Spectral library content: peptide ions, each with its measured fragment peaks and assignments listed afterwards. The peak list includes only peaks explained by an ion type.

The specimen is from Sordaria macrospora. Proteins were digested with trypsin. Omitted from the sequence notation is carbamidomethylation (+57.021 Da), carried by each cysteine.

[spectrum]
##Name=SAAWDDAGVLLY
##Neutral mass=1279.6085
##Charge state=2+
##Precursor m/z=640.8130
|m/e|I(rel) [%]|assignment|
|-----|-----|-----|
|131.081|12|a2|
|136.076|60|Y immonium|
|159.076|29|b2|
|159.092|27|W immonium|
|182.081|100|y1|
|199.180|24|internal LL-CO|
|227.174|18|internal LL|
|230.112|9|b3|
|244.093|6|internal DAG|
|258.124|5|internal AW|
|295.165|51|y2|
|343.158|5|internal DAGV|
|531.213|11|b5|
|699.273|9|b7-H2O|
|756.289|25|b8-H2O|
|774.302|15|b8|
|855.359|28|b9-H2O|
|873.376|33|b9|
Est. probability: 99%

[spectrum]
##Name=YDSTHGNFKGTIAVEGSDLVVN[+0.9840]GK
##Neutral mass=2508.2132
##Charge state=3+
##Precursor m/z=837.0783
|m/e|I(rel) [%]|assignment|
|-----|-----|-----|
|204.134|57|y2|
|229.117|7|internal VE|
|251.103|8|a2|
|279.097|17|b2|
|301.150|8|y3-H2O|
|319.161|100|y3|
|400.216|9|y4-H2O|
|418.229|65|y4|
|517.300|20|y5|
|576.241|11|a5|
|604.236|11|b5|
|630.383|17|y6|
|688.326|7|b13-NH3(2+)|
|775.299|19|b7|
|832.449|18|y8|
|871.444|12|y9-H2O|
|889.465|95|y9|
|922.368|47|b8|
|1000.505|18|y10-H2O|
|1001.485|11|y10-NH3|
|1018.506|96|y10|
|1050.465|17|b9|
|1099.561|7|y11-H2O|
|1107.483|11|b10|
|1117.575|61|y11|
|1170.593|6|y12-H2O|
|1188.609|63|y12|
|1190.516|16|b11-H2O|
|1208.535|21|b11|
|1301.687|7|y13|
|1303.608|9|b12-H2O|
|1364.651|22|a13|
|1374.641|21|b13-H2O|
|1392.638|13|b13|
|1474.705|9|b14-NH3|
|1491.734|19|b14|
|1620.767|11|b15|
|1905.993|10|y19|
Est. probability: 99%

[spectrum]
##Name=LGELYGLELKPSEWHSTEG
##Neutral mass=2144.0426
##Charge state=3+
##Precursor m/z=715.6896
|m/e|I(rel) [%]|assignment|
|-----|-----|-----|
|171.113|56|b2|
|187.072|19|y2-H2O|
|215.139|11|internal EL-CO|
|221.092|4|internal YG|
|225.098|4|internal HS|
|242.186|10|internal LK|
|243.134|18|internal EL|
|249.160|13|internal LY-CO|
|272.160|12|a3|
|277.156|5|internal LY|
|300.155|100|b3|
|324.145|6|internal WH|
|334.175|13|internal LYG|
|385.246|11|a4|
|413.239|21|b4|
|463.219|22|internal GELY|
|512.212|8|y5-H2O|
|530.221|17|y5|
|548.308|11|a5|
|576.303|13|b5|
|633.322|5|b6|
|637.272|15|internal PSEWH|
|724.302|8|internal PSEWHS|
|785.382|9|y14(2+)|
|866.912|10|y15(2+)|
|875.440|6|b8|
|1007.979|7|y18-NH3(2+)|
|1011.414|16|y9-H2O|
|1029.429|95|y9|
|1157.525|34|y10|
|1270.611|11|y11|
|1271.605|13|y11 isotope|
|1512.725|7|y13|
Est. probability: 99%

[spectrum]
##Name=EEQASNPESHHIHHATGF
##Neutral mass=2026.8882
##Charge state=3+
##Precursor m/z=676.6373
|m/e|I(rel) [%]|assignment|
|-----|-----|-----|
|159.077|5|internal AS|
|166.087|15|y1|
|200.105|5|internal QA|
|202.083|4|internal SN|
|209.104|7|internal HA|
|223.108|15|y2|
|231.098|37|a2|
|240.098|6|internal EQ-H2O|
|241.082|54|b2-H2O|
|258.108|15|internal EQ|
|259.094|5|b2|
|314.133|4|internal PES|
|369.141|100|b3-H2O|
|388.208|6|internal HHI|
|440.178|16|b4-H2O|
|514.246|5|y5-H2O|
|532.250|34|y5|
|572.276|8|y10(2+)|
|669.310|28|y6|
|685.323|24|y12(2+)|
|782.389|7|y7|
|812.878|7|y15-NH3(2+)|
|821.379|14|y15(2+)|
|919.449|16|y8|
|1143.532|6|y10|
|1570.714|58|y14|
|1752.795|45|y16-NH3|
Est. probability: 99%

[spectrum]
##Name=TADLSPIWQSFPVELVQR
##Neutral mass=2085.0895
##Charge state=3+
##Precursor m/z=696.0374
|m/e|I(rel) [%]|assignment|
|-----|-----|-----|
|159.091|11|W immonium|
|169.133|5|internal PV-CO|
|173.092|7|b2|
|175.119|3|y1|
|183.149|3|internal PI-CO|
|197.129|4|internal PV|
|201.123|1|internal LS|
|211.145|3|internal PI|
|288.118|11|b3|
|298.176|2|internal LSP|
|315.144|6|internal WQ|
|326.171|3|internal PVE|
|384.167|3|internal WQS-H2O|
|397.221|3|internal PIW|
|402.179|1|internal WQS|
|402.245|3|y3|
|439.256|1|internal PVEL|
|470.222|3|b5-H2O|
|484.255|1|internal SPIW|
|488.233|5|b5|
|515.330|8|y4|
|525.282|4|internal PIWQ|
|567.276|1|b6-H2O|
|585.286|1|b6|
|612.313|4|internal PIWQS|
|644.372|16|y5|
|680.356|2|b7-H2O|
|698.367|9|b7|
|743.443|8|y6|
|840.497|100|y7|
|987.563|7|y8|
|1074.595|18|y9|
|1099.552|1|b10|
|1185.620|2|y10-NH3|
|1202.643|7|y10|
|1388.723|2|y11|
Est. probability: 99%